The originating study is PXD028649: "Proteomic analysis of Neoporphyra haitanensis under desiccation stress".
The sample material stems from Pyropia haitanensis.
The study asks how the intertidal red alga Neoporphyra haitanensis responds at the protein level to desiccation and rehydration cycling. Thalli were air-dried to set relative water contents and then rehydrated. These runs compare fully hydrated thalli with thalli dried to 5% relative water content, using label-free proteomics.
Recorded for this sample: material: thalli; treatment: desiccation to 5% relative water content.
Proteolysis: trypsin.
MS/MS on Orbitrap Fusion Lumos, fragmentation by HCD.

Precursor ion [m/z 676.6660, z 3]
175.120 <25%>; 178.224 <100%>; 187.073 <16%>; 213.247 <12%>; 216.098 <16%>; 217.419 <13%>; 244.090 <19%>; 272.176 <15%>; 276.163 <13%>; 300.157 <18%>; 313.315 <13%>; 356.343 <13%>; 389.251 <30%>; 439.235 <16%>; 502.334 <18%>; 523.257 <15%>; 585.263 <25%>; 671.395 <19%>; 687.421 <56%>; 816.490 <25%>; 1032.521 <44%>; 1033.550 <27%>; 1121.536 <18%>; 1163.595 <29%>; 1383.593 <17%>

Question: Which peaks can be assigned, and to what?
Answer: 175.120 y1, 187.073 b2, 276.163 y2, 300.157 b3, 389.251 y3, 502.334 y4, 687.421 y6, 1032.521 y9, 1163.595 y10

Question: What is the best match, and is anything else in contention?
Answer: GEITGMYLMDTEGQIITR
ID confidence: firm, 99%

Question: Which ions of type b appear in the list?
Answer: b2 and b3.

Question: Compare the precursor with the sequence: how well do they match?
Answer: Taking 676.6641 as the calculated m/z, the error equals +2.9 ppm.